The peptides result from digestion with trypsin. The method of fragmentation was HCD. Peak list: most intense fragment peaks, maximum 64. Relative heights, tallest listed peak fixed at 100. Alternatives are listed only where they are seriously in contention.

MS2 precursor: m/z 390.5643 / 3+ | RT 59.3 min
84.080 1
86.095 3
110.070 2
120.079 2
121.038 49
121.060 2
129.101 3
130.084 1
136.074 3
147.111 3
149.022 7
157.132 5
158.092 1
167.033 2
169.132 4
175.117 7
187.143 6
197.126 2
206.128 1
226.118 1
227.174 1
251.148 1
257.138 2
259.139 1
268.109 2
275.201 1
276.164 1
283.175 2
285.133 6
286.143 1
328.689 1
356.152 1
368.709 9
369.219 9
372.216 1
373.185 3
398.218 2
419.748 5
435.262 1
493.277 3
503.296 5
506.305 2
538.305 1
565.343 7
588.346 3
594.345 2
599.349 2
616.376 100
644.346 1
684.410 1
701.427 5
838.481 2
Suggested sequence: ALFHLAQNKK
How sure: 90%
Modified residues: none
Chemical formula: C54H88N16O13
Matched intensity: 14%
Precursor neutral mass: 1168.671 Da
Order not fixed by the main ion series: A1-L2, A6-N8
Assigned peaks: [(84.080, "imm K-NH3"), (86.095, "imm L/I"), (110.070, "imm H"), (120.079, "imm F"), (129.101, "y1-H2O"), (130.084, "y1-NH3"), (147.111, "y1"), (157.132, "a2"), (275.201, "y2"), (372.216, "y3-NH3"), (419.748, "y7²⁺"), (493.277, "y8²⁺"), (588.346, "y5"), (684.410, "y6-NH3"), (701.427, "y6"), (838.481, "y7")]